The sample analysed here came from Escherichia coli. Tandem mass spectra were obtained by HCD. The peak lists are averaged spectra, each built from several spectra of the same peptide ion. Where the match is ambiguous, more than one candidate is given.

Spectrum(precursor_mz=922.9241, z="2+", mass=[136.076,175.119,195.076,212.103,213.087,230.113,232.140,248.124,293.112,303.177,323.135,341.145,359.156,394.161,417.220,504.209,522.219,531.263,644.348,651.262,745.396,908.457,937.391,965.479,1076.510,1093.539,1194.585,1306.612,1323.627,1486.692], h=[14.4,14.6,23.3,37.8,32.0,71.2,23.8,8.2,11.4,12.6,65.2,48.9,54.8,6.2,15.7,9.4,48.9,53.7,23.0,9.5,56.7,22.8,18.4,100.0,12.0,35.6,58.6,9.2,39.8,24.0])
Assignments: 175.119 -> y1, 232.140 -> y2, 303.177 -> y3, 417.220 -> y4, 531.263 -> y5, 644.348 -> y6, 745.396 -> y7, 908.457 -> y8, 965.479 -> y9, 1093.539 -> y10, 1194.585 -> y11, 1323.627 -> y12, 1486.692 -> y13, 359.156 -> b3, 522.219 -> b4, 651.262 -> b5, 937.391 -> b8, 1076.510 -> y10-NH3, 1306.612 -> y12-NH3, 213.087 -> b2-H2O, 341.145 -> b3-H2O, 504.209 -> b4-H2O, 212.103 -> internal-TQ-H2O, 230.113 -> internal-TQ, 293.112 -> internal-YE, 394.161 -> internal-YET, 136.076 -> imm Y
Assignment: [Acetyl]-STQYETQGYTINNAGR
Probability: 99%
Modifications: acetylation on the N-terminus | Molecular formula: C77H117N23O30 | Theoretical neutral mass: 1843.8337 Da | Cleavages seen: 13 of 15 | Residues whose order the peaks leave open: S1-Q3